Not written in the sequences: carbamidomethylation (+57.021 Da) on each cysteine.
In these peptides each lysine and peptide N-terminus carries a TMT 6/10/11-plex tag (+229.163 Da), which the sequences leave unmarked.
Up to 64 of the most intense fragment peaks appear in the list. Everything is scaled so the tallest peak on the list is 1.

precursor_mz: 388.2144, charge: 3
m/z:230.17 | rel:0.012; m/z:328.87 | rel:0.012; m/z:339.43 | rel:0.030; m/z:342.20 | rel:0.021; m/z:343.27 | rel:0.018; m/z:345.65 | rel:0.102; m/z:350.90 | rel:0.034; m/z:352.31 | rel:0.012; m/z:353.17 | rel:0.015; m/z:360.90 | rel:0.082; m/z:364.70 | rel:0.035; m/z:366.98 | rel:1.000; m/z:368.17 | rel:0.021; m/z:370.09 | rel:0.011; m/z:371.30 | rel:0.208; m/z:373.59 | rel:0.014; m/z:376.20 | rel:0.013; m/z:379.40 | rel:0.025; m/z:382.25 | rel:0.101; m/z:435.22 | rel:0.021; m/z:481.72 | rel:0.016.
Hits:
1. IM[Oxidation]THLM[Oxidation]R (prob. 90%)
Formula: C46[13C]4H88N13[15N]O13S2; Error: +1.1 ppm; Explained intensity: 9%; Cleavages seen: 1 of 6; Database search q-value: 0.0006; Protein match: Mitogen-activated protein kinase kinase kinase 7 (MAP3K7, O43318); Precursor neutral mass: 1161.621 Da; Order taken from the database: I1-H4, L5-R7
Interpreted peaks: 435.22 is y3; 364.70 is b4++; 382.25 is p-H2O+++

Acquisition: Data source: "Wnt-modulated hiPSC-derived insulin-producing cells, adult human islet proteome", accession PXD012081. The sample material stems from Homo sapiens. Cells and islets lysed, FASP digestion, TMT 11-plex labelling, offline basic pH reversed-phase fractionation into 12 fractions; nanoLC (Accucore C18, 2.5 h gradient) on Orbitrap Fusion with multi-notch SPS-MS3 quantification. Experimental condition: run type: fraction series; material: hiPSC-derived pancreatic endocrine cells and adult pancreatic islets (mixed in TMT pool); extract: basic pH reversed-phase peptide fraction. Digestion of the proteins employed trypsin. Recorded with CID fragmentation (instrument: Orbitrap Fusion). The fragment scans are low resolution (about ±0.5 m/z).